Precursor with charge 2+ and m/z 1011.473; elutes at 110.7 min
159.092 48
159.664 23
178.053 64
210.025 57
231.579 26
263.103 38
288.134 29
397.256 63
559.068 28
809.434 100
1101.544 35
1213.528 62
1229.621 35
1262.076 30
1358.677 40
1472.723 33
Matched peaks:
m/z 397.256: y3 +HLK
m/z 809.434: y6 +PWE
m/z 1101.544: y8 +YE
m/z 1229.621: y9 +K
m/z 1358.677: y10 +E
m/z 1472.723: y11 +N
m/z 263.103: b2 +FD
m/z 1213.528: b9
m/z 288.134: int. TW
m/z 159.092: imm. W
Potential peptides: {"FDTWNEKYEPWEHLK": 0.99}
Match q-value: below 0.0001 | Protein match: Uncharacterized protein (LtaPh_1500700, A0A640KBX9) | Residues: 21-35

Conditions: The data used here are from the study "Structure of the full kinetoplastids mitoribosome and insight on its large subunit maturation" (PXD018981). Organisms in this study: Leishmania tarentolae and Trypanosoma cruzi cruzi. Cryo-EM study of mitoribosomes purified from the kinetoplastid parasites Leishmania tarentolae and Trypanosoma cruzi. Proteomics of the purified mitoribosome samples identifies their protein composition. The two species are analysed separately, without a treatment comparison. Digested with trypsin. Source instrument: Q Exactive.